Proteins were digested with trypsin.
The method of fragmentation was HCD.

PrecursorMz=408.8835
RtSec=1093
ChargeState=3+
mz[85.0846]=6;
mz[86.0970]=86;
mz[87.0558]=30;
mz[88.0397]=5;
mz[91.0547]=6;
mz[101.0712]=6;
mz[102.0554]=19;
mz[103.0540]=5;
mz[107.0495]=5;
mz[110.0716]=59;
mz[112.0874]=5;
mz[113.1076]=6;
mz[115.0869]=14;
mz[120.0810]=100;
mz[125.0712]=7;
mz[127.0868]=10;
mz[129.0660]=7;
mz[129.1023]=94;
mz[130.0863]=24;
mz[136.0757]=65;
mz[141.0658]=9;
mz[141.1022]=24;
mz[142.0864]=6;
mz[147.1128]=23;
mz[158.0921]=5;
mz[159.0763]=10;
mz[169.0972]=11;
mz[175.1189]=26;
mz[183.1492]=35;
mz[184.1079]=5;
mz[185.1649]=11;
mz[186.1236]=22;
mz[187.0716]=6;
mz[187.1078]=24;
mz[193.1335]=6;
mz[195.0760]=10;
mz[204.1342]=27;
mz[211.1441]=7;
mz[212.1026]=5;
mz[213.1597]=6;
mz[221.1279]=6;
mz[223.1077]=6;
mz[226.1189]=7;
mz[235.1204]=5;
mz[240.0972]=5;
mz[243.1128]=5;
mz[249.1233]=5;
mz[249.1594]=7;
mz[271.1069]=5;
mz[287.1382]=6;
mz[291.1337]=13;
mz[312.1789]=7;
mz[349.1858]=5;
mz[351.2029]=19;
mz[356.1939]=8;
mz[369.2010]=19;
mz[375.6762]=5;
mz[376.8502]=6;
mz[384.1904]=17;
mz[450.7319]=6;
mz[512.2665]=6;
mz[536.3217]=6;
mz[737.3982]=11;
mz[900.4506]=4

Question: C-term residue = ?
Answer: Lysine, K.

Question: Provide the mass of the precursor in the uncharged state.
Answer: Mass (neutral) 1223.629 Da, computed as (m/z − 1.00728) × 3.

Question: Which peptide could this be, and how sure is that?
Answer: NPIYSNK[Carbamidomethyl]FGK (probable)

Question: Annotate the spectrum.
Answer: [(86.0970, "L/I immonium"), (87.0558, "a1"), (120.0810, "F immonium"), (129.1023, "y1-H2O"), (130.0863, "y1-NH3"), (136.0757, "Y immonium"), (147.1128, "y1"), (183.1492, "PI-CO internal"), (184.1079, "a2"), (186.1236, "y2-H2O"), (187.1078, "y2-NH3"), (195.0760, "b2-NH3"), (204.1342, "y2"), (211.1441, "PI internal"), (212.1026, "b2"), (351.2029, "y3"), (369.2010, "y6^2"), (450.7319, "y7^2"), (536.3217, "y4"), (737.3982, "y6"), (900.4506, "y7")]

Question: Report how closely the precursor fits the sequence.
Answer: Taking 408.8839 as the calculated m/z, the error equals -1.0 ppm.

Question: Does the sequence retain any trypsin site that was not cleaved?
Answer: No, none.